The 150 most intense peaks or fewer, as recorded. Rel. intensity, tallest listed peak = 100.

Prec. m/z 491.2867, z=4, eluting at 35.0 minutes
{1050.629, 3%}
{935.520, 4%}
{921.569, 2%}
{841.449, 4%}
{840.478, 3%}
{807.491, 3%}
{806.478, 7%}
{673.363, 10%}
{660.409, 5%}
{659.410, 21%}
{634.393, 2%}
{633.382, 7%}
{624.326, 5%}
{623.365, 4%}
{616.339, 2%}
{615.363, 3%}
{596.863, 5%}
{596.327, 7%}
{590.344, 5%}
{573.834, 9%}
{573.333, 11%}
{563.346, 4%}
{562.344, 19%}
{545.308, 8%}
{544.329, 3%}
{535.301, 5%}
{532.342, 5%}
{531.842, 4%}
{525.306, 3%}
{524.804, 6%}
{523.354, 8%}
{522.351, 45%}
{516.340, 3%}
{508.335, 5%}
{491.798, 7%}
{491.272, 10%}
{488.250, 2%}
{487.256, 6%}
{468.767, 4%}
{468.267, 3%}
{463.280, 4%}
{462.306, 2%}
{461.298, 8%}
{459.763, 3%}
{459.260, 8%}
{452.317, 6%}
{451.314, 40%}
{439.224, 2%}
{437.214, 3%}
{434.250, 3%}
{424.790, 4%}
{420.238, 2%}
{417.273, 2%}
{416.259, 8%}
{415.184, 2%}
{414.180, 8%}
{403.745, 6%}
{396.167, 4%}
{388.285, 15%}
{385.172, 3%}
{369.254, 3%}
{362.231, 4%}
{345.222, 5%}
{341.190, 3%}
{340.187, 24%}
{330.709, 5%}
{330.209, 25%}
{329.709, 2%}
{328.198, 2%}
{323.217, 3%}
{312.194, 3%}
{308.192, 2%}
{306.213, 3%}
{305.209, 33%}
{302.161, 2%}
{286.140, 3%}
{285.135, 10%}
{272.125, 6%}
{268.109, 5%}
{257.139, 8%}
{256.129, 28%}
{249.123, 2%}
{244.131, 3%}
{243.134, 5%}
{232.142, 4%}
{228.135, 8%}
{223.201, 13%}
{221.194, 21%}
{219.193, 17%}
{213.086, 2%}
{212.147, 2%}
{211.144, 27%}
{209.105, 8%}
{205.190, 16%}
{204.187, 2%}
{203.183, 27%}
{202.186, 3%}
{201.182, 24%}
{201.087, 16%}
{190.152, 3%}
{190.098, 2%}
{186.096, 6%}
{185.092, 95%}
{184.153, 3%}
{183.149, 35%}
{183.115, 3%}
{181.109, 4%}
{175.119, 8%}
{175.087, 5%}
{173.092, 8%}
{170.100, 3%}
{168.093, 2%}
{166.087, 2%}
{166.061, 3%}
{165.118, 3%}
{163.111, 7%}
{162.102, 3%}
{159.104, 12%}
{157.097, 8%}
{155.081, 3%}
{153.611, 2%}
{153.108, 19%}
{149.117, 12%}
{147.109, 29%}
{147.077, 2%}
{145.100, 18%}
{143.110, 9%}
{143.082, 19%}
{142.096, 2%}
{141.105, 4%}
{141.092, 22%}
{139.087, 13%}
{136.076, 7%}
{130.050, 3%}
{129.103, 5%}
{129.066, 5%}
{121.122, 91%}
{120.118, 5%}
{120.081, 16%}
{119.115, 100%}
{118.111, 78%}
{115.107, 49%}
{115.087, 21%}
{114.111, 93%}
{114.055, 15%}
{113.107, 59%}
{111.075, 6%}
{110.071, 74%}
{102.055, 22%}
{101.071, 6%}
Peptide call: [+42.0106]-AAAEK[+304.2054]PLEFHAK[+304.2054]
Confidence in the match: secure
Error: -1.0 ppm
Backbone bonds with an ion: 10 of 11
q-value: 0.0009
Neutral mass: 1961.118 Da
Peak assignments: y1 at 451.31; y2 at 522.35; y3 at 659.41; y3^2 at 330.21; y4 at 806.48; y4^2 at 403.75; y5 at 935.52; y5^2 at 468.27; y6^2 at 524.80; y7^2 at 573.33; b2 at 185.09; b3 at 256.13; b4 at 385.17; y5-H2O^2 at 459.26; a2 at 157.10; a3 at 228.14; int. AAE at 272.13; int. PLE at 340.19; int. PLEF at 487.26; int. AEK[+304.2054] at 633.38; imm(E) at 102.06; imm(H) at 110.07; whole tag at 305.21; reporter ion at 113.11; reporter ion at 114.11; reporter ion at 115.11; reporter ion at 118.11; reporter ion at 119.12; reporter ion at 120.12; reporter ion at 121.12; imm(H) iso1 at 111.08; b2 iso1 at 186.10; whole tag iso1 at 306.21; y3^2 iso1 at 330.71; int. PLE iso1 at 341.19; y1 iso1 at 452.32; y5-H2O^2 iso1 at 459.76; y5^2 iso1 at 468.77; y2 iso1 at 523.35; y6^2 iso1 at 525.31; y7^2 iso1 at 573.83; y3 iso1 at 660.41

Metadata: This sample is of Capra hircus origin. Experimental condition: strain: Anhui white goat; material: ovary; itraq mix: prepubertal and pubertal ovaries. Proteins were proteolysed with trypsin. The experiment used Q Exactive HF as its mass spectrometer.